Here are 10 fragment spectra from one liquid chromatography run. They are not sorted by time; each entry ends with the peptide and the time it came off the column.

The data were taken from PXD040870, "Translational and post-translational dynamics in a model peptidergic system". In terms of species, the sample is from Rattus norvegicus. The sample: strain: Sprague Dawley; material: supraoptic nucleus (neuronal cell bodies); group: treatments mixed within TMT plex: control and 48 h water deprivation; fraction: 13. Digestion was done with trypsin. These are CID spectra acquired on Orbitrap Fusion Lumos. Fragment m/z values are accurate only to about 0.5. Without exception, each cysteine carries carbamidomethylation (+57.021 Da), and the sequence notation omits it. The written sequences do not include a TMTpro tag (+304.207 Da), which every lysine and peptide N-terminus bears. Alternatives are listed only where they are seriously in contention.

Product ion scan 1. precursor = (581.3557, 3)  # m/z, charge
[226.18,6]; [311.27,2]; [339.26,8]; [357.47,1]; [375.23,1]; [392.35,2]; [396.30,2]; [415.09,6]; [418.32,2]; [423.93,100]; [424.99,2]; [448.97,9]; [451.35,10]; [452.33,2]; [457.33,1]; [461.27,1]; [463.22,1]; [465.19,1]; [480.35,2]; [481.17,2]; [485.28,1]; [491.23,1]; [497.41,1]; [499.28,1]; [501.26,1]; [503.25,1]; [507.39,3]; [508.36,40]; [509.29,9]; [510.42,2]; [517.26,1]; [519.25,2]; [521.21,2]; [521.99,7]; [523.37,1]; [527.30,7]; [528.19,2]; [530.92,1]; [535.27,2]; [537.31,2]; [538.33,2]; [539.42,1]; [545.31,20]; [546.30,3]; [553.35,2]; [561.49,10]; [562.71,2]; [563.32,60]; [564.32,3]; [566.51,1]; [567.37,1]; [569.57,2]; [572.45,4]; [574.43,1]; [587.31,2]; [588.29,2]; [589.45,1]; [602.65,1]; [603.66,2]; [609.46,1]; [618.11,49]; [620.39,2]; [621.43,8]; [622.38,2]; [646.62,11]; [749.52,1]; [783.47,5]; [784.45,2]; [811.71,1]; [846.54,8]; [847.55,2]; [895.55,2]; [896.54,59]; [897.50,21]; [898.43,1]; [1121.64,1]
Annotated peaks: 226.18 -> y1++, 423.93 -> y5++, 448.97 -> b5++, 451.35 -> y1, 452.33 -> y1 isotope, 508.36 -> y2, 509.29 -> y2 isotope, 561.49 -> b7++, 618.11 -> b8++, 621.43 -> y3, 622.38 -> y3 isotope, 646.62 -> b9++, 783.47 -> b4, 784.45 -> b4 isotope, 846.54 -> y5, 847.55 -> y5 isotope, 896.54 -> b5, 897.50 -> b5 isotope
Leading candidate: ALMYIPQLGK
Reliability: 0.99
tR = 109.9 min

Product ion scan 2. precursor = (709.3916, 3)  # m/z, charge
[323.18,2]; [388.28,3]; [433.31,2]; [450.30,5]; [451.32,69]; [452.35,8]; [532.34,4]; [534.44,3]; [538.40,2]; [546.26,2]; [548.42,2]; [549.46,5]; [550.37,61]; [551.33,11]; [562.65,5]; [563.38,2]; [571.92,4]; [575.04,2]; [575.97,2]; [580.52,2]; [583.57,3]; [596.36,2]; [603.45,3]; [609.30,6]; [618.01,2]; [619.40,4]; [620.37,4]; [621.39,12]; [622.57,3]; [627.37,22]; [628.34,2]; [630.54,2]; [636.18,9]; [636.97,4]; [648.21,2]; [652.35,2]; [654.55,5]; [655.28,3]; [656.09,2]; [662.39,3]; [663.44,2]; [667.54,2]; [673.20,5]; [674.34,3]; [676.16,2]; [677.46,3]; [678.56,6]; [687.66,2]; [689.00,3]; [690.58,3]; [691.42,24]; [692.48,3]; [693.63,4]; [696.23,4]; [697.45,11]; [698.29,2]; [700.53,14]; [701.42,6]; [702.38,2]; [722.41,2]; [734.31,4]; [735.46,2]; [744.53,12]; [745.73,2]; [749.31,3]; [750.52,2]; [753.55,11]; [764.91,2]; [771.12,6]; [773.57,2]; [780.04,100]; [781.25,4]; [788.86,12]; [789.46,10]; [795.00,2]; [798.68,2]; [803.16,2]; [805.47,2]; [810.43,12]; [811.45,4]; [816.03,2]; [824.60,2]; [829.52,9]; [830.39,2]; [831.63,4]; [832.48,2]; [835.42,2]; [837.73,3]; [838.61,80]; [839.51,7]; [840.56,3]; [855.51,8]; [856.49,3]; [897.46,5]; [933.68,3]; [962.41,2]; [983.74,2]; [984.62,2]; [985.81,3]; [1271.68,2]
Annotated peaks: 451.32 -> y1, 452.35 -> y1 isotope, 532.34 -> y2-H2O, 550.37 -> y2, 551.33 -> y2 isotope, 621.39 -> y3, 622.57 -> y3 isotope, 627.37 -> b9-H2O++, 636.18 -> b9++, 691.42 -> y4-NH3, 692.48 -> y4-NH3 isotope, 697.45 -> b3, 698.29 -> b3 isotope, 744.53 -> b11-H2O++, 753.55 -> b11++, 780.04 -> b12-H2O++, 788.86 -> b12++, 810.43 -> b4, 811.45 -> b4 isotope, 829.52 -> b13-H2O++, 838.61 -> b13++, 855.51 -> y5, 856.49 -> y5 isotope, 897.46 -> b5, 1271.68 -> b9
Leading candidate: QTYLSSGTEFSAVK
Reliability: 0.99
tR = 91.2 min

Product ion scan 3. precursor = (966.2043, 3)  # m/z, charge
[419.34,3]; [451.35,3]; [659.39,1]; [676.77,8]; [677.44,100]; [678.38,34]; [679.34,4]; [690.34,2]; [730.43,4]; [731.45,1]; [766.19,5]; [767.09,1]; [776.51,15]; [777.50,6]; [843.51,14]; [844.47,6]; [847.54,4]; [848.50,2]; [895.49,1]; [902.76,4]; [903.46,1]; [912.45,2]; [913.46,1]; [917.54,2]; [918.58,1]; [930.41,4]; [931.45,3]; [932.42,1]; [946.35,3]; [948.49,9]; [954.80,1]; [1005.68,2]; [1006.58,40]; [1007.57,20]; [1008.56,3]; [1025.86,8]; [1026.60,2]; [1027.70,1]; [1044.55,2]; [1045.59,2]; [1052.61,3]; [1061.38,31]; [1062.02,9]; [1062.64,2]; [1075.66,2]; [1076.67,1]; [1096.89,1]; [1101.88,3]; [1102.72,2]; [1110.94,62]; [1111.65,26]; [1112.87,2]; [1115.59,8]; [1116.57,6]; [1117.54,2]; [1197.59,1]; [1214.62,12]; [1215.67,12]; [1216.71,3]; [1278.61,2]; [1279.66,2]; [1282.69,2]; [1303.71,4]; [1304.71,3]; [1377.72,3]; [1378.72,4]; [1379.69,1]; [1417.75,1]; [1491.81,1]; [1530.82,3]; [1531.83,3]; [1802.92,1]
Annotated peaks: 419.34 -> b1, 451.35 -> y1, 677.44 -> y3, 678.38 -> y3 isotope, 730.43 -> b4, 731.45 -> b4 isotope, 766.19 -> b11++, 776.51 -> y4, 777.50 -> y4 isotope, 843.51 -> b5, 844.47 -> b5 isotope, 847.54 -> y5, 848.50 -> y5 isotope, 946.35 -> y15++, 1006.58 -> b6, 1007.57 -> b6 isotope, 1025.86 -> b16++, 1061.38 -> b17++, 1110.94 -> b18++, 1214.62 -> b20-H2O++, 1303.71 -> b9, 1304.71 -> b9 isotope, 1417.75 -> b10, 1530.82 -> b11, 1531.83 -> b11 isotope
Leading candidate: NPDVLYPSLNIGSFDLAVPEK
Reliability: 0.99
tR = 130.0 min

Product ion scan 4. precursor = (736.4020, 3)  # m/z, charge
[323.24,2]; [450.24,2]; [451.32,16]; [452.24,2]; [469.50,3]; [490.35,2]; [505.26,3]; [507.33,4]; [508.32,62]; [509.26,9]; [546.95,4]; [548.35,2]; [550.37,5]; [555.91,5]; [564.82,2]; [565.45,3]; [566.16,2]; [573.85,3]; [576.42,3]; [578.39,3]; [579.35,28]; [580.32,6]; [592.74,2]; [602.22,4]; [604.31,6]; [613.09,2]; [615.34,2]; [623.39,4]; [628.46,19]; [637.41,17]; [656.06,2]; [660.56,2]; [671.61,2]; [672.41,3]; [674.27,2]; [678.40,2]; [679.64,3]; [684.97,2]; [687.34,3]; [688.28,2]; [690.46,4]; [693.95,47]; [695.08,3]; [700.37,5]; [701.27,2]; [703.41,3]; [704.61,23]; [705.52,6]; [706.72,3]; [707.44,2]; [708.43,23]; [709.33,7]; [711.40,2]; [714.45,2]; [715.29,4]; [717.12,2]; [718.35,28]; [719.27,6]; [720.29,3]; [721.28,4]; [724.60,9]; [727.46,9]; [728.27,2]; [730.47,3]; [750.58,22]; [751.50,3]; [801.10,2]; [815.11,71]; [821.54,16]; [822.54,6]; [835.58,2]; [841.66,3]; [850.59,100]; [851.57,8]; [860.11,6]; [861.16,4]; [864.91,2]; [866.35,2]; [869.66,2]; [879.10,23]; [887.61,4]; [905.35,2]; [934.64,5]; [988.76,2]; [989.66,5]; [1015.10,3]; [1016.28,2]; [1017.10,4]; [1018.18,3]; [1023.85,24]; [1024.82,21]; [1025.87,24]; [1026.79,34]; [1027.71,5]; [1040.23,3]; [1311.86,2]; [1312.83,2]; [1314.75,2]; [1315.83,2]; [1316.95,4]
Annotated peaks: 451.32 -> y1, 452.24 -> y1 isotope, 490.35 -> y2-H2O, 505.26 -> b7++, 508.32 -> y2, 509.26 -> y2 isotope, 555.91 -> b8++, 579.35 -> y3, 580.32 -> y3 isotope, 602.22 -> b2, 628.46 -> b9-H2O++, 637.41 -> b9++, 690.46 -> y4-H2O, 693.95 -> b10++, 708.43 -> y4, 709.33 -> y4 isotope, 711.40 -> a3, 750.58 -> b11++, 815.11 -> b12++, 821.54 -> y5, 822.54 -> y5 isotope, 850.59 -> b13++, 879.10 -> b14++, 934.64 -> y6
Leading candidate: HCHGAAATYILEAGK
Reliability: 0.99
tR = 63.8 min

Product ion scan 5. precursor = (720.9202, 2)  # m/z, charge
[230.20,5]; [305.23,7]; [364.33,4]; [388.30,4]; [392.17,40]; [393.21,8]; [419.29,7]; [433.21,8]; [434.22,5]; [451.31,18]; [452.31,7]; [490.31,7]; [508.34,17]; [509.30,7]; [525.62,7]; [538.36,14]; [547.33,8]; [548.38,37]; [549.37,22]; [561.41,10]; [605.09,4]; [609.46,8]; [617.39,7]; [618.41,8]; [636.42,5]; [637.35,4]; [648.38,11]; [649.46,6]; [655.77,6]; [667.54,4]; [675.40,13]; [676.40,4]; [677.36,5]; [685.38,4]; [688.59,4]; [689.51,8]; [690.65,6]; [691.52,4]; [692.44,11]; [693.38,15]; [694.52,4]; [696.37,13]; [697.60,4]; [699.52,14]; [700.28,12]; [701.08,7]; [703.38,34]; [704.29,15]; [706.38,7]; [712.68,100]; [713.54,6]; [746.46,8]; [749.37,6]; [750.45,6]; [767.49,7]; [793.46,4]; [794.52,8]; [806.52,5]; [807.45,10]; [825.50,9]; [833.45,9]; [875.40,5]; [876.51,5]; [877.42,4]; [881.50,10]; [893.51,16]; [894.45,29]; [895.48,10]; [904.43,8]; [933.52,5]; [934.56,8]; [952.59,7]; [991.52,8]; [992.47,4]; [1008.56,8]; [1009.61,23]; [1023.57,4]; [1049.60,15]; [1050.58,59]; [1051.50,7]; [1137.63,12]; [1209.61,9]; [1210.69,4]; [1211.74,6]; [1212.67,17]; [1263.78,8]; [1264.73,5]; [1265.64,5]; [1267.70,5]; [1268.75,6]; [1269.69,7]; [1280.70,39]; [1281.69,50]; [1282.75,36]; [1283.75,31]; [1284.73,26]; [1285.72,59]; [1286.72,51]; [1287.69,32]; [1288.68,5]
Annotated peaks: 451.31 -> y1, 452.31 -> y1 isotope, 547.33 -> b2, 548.38 -> y2, 617.39 -> y3-H2O, 618.41 -> y3-NH3, 648.38 -> b3, 675.40 -> y4-NH3, 676.40 -> y4-NH3 isotope, 692.44 -> y4, 749.37 -> b4, 793.46 -> y5, 806.52 -> b5, 875.40 -> b6-H2O, 893.51 -> b6, 894.45 -> y6, 895.48 -> y6 isotope, 991.52 -> y7-NH3, 992.47 -> y7-NH3 isotope, 1008.56 -> y7
Leading candidate: QNTTGSPK
Reliability: 0.99
tR = 31.3 min

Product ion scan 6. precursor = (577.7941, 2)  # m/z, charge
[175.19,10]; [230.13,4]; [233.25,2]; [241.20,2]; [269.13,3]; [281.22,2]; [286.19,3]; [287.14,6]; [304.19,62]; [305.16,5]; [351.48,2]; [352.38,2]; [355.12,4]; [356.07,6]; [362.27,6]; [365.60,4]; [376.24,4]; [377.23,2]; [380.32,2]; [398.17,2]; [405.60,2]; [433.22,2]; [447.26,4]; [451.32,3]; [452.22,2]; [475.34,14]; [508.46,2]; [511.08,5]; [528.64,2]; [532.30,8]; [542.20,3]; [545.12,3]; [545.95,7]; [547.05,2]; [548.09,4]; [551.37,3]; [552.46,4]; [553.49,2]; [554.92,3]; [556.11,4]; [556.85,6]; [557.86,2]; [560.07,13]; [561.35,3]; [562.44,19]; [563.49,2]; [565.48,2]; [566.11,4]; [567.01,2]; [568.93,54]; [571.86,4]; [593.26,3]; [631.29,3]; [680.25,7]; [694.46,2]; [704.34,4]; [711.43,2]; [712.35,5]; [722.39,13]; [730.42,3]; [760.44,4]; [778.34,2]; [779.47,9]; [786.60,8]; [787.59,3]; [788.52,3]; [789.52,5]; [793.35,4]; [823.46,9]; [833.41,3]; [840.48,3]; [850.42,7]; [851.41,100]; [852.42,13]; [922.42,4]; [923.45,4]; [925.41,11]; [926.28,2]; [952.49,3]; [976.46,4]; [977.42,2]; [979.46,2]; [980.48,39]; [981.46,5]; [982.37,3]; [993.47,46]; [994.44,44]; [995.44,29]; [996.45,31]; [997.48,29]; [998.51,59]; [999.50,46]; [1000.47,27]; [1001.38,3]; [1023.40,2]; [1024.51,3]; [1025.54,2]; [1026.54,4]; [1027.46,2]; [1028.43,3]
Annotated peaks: 175.19 -> y1, 286.19 -> y2-H2O, 287.14 -> y2-NH3, 304.19 -> y2, 362.27 -> b1, 433.22 -> y3, 447.26 -> a2, 475.34 -> b2, 562.44 -> b3, 563.49 -> b3 isotope, 568.93 -> prec-H2O++, 593.26 -> y4, 680.25 -> y5, 704.34 -> b4-H2O, 722.39 -> b4, 793.35 -> y6, 823.46 -> a5, 833.41 -> b5-H2O, 851.41 -> b5, 852.42 -> b5 isotope, 952.49 -> a6, 980.48 -> b6, 981.46 -> b6 isotope
Leading candidate: GLSCEER
Reliability: 0.98
tR = 29.9 min

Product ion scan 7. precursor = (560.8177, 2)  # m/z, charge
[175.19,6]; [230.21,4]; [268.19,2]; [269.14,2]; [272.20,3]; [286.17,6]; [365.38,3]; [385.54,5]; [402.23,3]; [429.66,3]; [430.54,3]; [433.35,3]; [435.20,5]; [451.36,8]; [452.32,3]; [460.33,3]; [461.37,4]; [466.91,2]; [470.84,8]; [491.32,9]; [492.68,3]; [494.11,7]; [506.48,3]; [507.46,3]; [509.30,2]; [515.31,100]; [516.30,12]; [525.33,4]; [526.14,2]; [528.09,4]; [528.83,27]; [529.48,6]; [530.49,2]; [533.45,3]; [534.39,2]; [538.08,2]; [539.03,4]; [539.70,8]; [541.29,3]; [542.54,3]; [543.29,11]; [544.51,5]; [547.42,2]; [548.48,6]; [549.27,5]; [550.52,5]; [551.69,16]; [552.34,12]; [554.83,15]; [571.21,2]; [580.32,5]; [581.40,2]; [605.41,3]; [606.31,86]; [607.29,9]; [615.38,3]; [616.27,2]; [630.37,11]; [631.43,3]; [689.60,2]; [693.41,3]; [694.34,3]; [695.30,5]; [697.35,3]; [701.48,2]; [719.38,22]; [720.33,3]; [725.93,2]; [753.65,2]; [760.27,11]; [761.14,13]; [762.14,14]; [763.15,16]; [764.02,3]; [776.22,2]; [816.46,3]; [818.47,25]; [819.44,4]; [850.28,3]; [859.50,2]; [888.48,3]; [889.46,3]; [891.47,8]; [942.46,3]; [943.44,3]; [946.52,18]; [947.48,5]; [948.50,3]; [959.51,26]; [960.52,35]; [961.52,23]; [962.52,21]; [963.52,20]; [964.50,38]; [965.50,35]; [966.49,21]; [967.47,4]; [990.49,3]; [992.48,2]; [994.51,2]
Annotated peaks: 175.19 -> y1, 286.17 -> y2-NH3, 402.23 -> y3, 491.32 -> b2, 515.31 -> y4, 516.30 -> y4 isotope, 551.69 -> prec-H2O++, 606.31 -> b3, 607.29 -> b3 isotope, 630.37 -> y5, 631.43 -> y5 isotope, 701.48 -> b4-H2O, 719.38 -> b4, 720.33 -> b4 isotope, 818.47 -> b5, 819.44 -> b5 isotope, 946.52 -> b6, 947.48 -> b6 isotope
Leading candidate: GEDIVQR
Reliability: 0.95
tR = 39.4 min

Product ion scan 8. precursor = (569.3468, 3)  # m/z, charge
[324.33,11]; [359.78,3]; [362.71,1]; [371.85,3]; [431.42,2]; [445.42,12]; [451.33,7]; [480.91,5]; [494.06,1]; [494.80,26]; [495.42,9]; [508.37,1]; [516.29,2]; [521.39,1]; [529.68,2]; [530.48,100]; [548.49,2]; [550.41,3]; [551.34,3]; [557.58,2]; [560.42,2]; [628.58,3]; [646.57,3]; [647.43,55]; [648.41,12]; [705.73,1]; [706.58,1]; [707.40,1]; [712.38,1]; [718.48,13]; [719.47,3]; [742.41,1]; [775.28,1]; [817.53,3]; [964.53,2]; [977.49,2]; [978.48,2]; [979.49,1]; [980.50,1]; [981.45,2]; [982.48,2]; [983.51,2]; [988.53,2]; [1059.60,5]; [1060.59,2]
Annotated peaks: 324.33 -> y3++, 359.78 -> y4++, 371.85 -> b5++, 445.42 -> b6++, 451.33 -> y1, 494.80 -> b7++, 530.48 -> b8++, 550.41 -> y2, 628.58 -> b10++, 647.43 -> y3, 648.41 -> y3 isotope, 718.48 -> y4, 719.47 -> y4 isotope, 742.41 -> b5, 817.53 -> y5, 988.53 -> b7, 1059.60 -> b8, 1060.59 -> b8 isotope
Leading candidate: GHGSVFVAPVK
Reliability: 0.99
tR = 66.9 min

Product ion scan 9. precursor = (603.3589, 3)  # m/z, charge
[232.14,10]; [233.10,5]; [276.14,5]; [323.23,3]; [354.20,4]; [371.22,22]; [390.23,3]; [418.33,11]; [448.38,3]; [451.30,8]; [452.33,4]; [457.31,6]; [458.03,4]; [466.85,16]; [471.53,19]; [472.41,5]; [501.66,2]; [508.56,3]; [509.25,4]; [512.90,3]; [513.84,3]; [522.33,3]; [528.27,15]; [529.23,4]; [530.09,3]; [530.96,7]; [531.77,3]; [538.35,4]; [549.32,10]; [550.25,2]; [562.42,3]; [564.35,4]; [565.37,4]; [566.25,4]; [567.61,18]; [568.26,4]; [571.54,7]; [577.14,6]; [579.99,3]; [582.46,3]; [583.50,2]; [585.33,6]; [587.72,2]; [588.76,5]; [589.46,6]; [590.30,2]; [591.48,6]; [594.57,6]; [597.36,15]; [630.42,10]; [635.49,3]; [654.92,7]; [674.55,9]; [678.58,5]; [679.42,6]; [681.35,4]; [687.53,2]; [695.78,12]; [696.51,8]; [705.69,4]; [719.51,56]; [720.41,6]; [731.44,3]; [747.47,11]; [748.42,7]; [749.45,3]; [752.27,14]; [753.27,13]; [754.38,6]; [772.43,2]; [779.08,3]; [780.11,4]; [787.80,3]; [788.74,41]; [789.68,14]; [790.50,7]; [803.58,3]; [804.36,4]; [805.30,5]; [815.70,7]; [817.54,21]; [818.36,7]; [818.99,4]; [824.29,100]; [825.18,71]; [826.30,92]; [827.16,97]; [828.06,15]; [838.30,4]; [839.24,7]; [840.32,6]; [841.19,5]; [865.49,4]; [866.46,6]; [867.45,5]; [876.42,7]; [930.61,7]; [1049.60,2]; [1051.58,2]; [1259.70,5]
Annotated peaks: 371.22 -> y3, 418.33 -> b1, 466.85 -> y5++, 549.32 -> b2, 550.25 -> b2 isotope, 597.36 -> prec-H2O+++, 630.42 -> y8++, 695.78 -> y9++, 719.51 -> b7++, 747.47 -> b4, 748.42 -> b4 isotope, 817.54 -> b9++, 876.42 -> b5, 1259.70 -> y8
Leading candidate: IMPTEKEPVR
Reliability: 0.99
tR = 66.5 min

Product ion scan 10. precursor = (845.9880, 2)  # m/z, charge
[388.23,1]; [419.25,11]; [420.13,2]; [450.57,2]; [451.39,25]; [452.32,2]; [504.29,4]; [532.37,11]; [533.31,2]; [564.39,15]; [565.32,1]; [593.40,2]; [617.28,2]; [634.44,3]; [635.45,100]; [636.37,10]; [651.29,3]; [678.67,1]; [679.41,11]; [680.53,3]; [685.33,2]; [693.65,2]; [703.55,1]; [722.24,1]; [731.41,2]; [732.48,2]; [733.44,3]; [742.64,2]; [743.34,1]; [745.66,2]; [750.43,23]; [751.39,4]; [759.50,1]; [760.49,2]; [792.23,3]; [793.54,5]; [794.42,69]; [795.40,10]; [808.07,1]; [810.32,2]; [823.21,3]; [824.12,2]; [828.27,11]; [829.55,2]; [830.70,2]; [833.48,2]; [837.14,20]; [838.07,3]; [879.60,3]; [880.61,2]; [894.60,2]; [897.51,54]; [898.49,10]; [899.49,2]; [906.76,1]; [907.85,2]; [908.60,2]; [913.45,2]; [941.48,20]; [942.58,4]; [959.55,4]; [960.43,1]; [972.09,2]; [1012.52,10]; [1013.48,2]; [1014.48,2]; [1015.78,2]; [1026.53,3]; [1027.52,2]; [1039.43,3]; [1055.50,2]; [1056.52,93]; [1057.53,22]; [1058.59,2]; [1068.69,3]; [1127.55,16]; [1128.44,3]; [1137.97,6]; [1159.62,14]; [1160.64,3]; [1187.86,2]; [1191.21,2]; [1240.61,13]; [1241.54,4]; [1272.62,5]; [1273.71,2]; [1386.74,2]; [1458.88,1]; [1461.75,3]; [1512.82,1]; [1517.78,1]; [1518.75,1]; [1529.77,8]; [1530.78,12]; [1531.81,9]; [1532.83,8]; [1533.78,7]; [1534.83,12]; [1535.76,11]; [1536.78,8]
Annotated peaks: 419.25 -> b1, 420.13 -> b1 isotope, 451.39 -> y1, 452.32 -> y1 isotope, 504.29 -> a2, 532.37 -> b2, 533.31 -> b2 isotope, 564.39 -> y2, 565.32 -> y2 isotope, 679.41 -> b3 or y3, 750.43 -> a4, 837.14 -> prec-H2O++, 897.51 -> a5, 908.60 -> b5-NH3, 913.45 -> y5, 1012.52 -> y6 or b6, 1127.55 -> b7, 1128.44 -> b7 isotope, 1159.62 -> y7, 1160.64 -> y7 isotope, 1240.61 -> b8, 1241.54 -> b8 isotope, 1272.62 -> y8, 1273.71 -> y8 isotope
Leading candidate: NIFVM(ox)SDIK
Reliability: 0.98
tR = 112.7 min